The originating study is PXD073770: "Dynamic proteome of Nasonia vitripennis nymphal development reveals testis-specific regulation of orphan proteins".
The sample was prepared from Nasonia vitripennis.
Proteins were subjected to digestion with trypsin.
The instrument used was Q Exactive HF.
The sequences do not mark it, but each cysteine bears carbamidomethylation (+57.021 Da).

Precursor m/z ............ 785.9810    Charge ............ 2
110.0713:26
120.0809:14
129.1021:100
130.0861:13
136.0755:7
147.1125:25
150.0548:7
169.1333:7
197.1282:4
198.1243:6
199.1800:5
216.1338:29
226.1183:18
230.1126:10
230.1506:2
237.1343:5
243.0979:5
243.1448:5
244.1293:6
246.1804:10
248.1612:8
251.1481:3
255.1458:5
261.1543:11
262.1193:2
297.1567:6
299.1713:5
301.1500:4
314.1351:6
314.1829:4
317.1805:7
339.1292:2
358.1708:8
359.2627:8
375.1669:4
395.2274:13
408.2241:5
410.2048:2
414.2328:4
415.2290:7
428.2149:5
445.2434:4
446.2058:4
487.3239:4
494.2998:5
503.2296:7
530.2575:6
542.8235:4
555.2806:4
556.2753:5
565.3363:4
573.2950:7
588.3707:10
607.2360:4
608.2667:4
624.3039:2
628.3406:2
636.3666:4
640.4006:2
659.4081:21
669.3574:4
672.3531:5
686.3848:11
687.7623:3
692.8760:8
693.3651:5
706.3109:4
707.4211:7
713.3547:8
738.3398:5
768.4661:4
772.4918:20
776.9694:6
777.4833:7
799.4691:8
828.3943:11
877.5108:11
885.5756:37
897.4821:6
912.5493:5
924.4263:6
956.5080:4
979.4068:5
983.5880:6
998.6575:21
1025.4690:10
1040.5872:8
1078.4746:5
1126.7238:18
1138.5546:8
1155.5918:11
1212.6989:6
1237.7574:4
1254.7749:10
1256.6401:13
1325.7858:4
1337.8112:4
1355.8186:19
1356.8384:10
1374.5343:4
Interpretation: SKTQQILLATQLVK
Match confidence: confident
PTMs: none; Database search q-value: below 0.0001; Source protein: T-complex protein 1 subunit epsilon (100115898, A0A7M7G6V9); Precursor neutral mass: 1569.947 Da
Fragment matches: 129.1021 y1-H2O; 885.5756 y8; 216.1338 b2; 147.1125 y1; 998.6575 y9; 659.4081 y6; 772.4918 y7; 1355.8186 y12; 1126.7238 y10; 130.0861 y1-NH3; 686.3848 b6; 1254.7749 y11; 588.3707 y5; 246.1804 y2; 799.4691 b7; 359.2627 y3; 358.1708 TQQ internal; 317.1805 b3; 573.2950 b5; 776.9694 precursor-H2O++; 198.1243 b2-H2O; 1212.6989 b11; 983.5880 b9; 912.5493 b8; 428.2149 b4-NH3; 299.1713 b3-H2O; 556.2753 b5-NH3; 414.2328 LATQ internal; 1325.7858 b12; 301.1500 ATQ internal; 669.3574 b6-NH3; 1337.8112 y12-H2O; 445.2434 b4; 555.2806 b5-H2O; 1237.7574 y11-NH3; 487.3239 y4; 542.8235 b10++